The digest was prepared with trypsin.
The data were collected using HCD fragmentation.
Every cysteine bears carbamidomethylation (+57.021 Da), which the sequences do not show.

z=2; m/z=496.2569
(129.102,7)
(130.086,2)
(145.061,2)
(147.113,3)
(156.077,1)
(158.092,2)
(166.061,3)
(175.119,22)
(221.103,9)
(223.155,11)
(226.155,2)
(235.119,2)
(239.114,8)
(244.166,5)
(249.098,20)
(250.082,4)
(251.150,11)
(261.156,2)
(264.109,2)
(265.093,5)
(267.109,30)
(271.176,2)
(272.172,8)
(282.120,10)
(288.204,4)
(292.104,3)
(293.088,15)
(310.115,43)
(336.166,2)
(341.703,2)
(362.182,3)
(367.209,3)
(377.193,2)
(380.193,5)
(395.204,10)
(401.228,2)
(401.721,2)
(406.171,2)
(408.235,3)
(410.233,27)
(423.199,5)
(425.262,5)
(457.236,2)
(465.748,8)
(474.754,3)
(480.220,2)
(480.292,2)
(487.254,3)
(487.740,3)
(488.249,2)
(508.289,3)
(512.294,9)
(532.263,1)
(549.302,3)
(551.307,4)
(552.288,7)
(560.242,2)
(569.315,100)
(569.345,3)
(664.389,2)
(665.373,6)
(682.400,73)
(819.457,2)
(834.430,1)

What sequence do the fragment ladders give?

Converting the precursor at m/z 496.2569 (2+) to neutral mass gives 990.499 Da.

Stepping through the y ions from the C-terminus, beginning from water plus a proton (19.018):
y1 175.119: +156.101 = R
y2 288.204: +113.085 = L/I
y3 425.262: +137.058 = H
y4 512.294: +87.032 = S
y5 569.315: +57.021 = G
y6 682.400: +113.085 = L/I
y7 819.457: +137.057 = H
From the end of the y ladder to the whole peptide (MH+): 172.05 = a gap, perhaps D + G

We read the b series from the N-terminus, starting from a proton (1.007):
b ion 310.115: +309.108 = an open gap
b ion 423.199: +113.084 = L/I
b ion 480.220: +57.021 = G

Together the steps give [172.05]HLGSHLR, with each open stretch written as its mass. I and L are not distinguished.

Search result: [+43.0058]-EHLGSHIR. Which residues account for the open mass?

The gap of 172.05 is [+43.0058]-E, calculated 172.048.
Peptide mass: 990.500 Da (calculated).

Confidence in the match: very high
Ions assigned:
175.12,y1
288.20,y2
425.26,y3
512.29,y4
569.32,y5
682.40,y6
341.70,y6^2+
819.46,y7
410.23,y7^2+
310.12,b2
423.20,b3
480.22,b4
158.09,y1-NH3
271.18,y2-NH3
408.24,y3-NH3
551.31,y5-H2O
552.29,y5-NH3
664.39,y6-H2O
665.37,y6-NH3
401.23,y7-H2O^2+
401.72,y7-NH3^2+
292.10,b2-H2O
145.06,a1
282.12,a2
395.20,a3
487.25,parent-H2O^2+
487.74,parent-NH3^2+
223.16,internal HL-CO
251.15,internal HL